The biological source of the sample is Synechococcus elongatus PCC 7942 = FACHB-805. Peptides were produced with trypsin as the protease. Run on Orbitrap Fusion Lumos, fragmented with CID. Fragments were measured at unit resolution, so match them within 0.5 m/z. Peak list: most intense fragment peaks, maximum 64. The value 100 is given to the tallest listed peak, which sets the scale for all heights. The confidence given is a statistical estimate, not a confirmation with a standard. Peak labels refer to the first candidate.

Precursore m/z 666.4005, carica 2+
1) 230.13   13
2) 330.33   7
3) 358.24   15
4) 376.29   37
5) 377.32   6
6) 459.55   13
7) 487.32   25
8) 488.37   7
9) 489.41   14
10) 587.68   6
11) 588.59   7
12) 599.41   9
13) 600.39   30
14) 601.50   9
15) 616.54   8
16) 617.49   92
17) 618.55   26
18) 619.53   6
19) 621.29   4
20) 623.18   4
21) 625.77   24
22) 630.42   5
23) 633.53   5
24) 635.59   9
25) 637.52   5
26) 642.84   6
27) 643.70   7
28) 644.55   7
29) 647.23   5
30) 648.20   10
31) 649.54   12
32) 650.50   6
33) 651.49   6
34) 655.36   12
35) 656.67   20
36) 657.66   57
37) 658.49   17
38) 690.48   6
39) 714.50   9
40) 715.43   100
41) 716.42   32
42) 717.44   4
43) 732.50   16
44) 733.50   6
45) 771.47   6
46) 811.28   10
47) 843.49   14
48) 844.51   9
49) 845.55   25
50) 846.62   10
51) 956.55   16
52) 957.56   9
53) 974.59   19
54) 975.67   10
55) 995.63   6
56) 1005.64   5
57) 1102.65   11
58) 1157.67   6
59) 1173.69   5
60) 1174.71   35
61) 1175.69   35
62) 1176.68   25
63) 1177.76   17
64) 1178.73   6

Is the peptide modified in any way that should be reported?
Yes, list a TMT 6/10/11-plex tag on the N-terminus and a TMT 6/10/11-plex tag on K7.

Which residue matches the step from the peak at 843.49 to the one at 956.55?
Measured gap 113.06 versus residue mass 113.08: a match to leucine or isoleucine (L/I).

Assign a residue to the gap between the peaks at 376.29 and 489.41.
That is a gap of 113.12, so it matches leucine or isoleucine (L/I) (residue mass 113.08).

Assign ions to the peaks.
- 376.29: y1
- 489.41: y2
- 617.49: y3
- 732.50: y4
- 845.55: y5
- 974.59: y6
- 358.24: b1
- 487.32: b2
- 600.39: b3
- 715.43: b4
- 843.49: b5
- 956.55: b6
- 599.41: y3-H2O
- 714.50: y4-H2O
- 330.33: a1
- 657.66: precursor-H2O(2+)
- 377.32: y1 isotope
- 488.37: b2 isotope
- 601.50: b3 isotope
- 618.55: y3 isotope
- 716.42: b4 isotope
- 733.50: y4 isotope
- 844.51: b5 isotope
- 846.62: y5 isotope
- 975.67: y6 isotope

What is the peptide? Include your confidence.
[+229.1629]-QELDQLK[+229.1629], 99%

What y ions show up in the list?
y1, y2, y3, y4, y5 and y6.